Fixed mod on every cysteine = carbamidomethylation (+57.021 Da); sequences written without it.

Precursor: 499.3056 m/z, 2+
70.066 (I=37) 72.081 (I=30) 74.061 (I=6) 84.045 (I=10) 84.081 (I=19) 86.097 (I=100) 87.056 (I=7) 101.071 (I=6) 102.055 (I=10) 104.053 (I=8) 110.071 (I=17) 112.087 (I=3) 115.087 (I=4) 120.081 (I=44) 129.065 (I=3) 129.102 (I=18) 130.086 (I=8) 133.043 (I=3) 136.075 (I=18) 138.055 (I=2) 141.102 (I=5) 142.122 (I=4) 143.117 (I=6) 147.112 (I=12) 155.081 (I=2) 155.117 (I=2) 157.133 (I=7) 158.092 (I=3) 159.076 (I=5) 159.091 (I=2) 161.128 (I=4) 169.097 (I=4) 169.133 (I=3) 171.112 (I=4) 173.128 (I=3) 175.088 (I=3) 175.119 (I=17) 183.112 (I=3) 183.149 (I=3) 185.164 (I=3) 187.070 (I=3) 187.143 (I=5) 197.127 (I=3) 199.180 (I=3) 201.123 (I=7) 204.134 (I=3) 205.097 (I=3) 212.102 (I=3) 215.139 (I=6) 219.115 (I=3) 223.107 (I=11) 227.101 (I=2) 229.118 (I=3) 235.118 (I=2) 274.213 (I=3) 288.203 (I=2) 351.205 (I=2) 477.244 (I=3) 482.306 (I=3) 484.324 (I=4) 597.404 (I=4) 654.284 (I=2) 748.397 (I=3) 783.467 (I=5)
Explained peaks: 175.119 -> y1, 288.203 -> y2, 484.324 -> y4, 597.404 -> y5, 783.467 -> y7, 215.139 -> b2, 158.092 -> y1-NH3, 197.127 -> b2-H2O, 187.143 -> a2, 159.076 -> int. TG, 187.070 -> int. GE, 70.066 -> immonium P, 72.081 -> immonium V, 74.061 -> immonium T, 84.045 -> immonium E-H2O, 86.097 -> immonium L/I, 102.055 -> immonium E, 112.087 -> immonium R-NH3
Proposed peptide: LTGELPVLR (confidence 98%)
Modified residues: none
Formula: C45H80N12O13
Mass error: -0.1 ppm
Bonds covered: 5 of 8
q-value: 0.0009
From protein: Methyltransferase FkbM domain-containing protein (PANT1444_LOCUS6703, A0A7S0HGI2)
Protein positions: 208-216
Taxon: Phaeocystis antarctica
Observed mass: 996.597 Da

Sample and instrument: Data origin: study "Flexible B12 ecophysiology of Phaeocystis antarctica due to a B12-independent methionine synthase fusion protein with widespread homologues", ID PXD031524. Taxonomy: Phaeocystis antarctica. The proteins were cleaved with trypsin. What were the spectra measured on? Q Exactive.